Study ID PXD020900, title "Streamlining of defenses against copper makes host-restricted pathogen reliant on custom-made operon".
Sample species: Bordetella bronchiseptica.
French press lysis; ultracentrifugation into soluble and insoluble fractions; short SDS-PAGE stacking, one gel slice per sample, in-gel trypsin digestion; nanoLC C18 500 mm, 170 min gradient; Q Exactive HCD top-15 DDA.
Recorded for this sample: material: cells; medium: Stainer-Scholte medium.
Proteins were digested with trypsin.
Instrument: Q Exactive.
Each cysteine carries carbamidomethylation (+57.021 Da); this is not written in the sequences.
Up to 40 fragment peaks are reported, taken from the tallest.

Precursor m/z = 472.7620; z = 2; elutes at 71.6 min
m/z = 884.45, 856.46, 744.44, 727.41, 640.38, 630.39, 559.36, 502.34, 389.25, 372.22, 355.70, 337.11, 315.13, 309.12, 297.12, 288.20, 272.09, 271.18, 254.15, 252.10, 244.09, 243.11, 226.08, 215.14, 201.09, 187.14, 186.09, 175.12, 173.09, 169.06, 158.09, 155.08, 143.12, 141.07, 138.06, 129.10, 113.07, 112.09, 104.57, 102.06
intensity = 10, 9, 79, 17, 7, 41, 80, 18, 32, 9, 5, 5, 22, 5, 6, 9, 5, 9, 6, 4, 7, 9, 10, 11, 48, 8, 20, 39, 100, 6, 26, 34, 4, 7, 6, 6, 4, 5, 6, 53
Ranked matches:
* AENAGLTLR | 99%
Modified residues: none; Formula: C39H69N13O14; Calculated monoisotopic mass: 943.5087 Da; Mass error: +0.8 ppm; Cleavages seen: 7 of 8; Neutral mass: 943.509 Da; Residues the ladder does not order: A1-E2
Fragment annotation:
- 102.06: imm(E)
- 112.09: imm(R-NH3)
- 158.09: y1-NH3
- 173.09: a2
- 175.12: y1
- 186.09: internal-NA
- 187.14: internal-LT-CO
- 201.09: b2
- 215.14: internal-LT
- 226.08: internal-EN-H2O
- 243.11: internal-NAG
- 244.09: internal-EN
- 271.18: y2-NH3
- 288.20: y2
- 297.12: b3-H2O
- 315.13: b3
- 372.22: y3-NH3
- 389.25: y3
- 502.34: y4
- 559.36: y5
- 630.39: y6
- 727.41: y7-NH3
- 744.44: y7
- 856.46: y8-NH3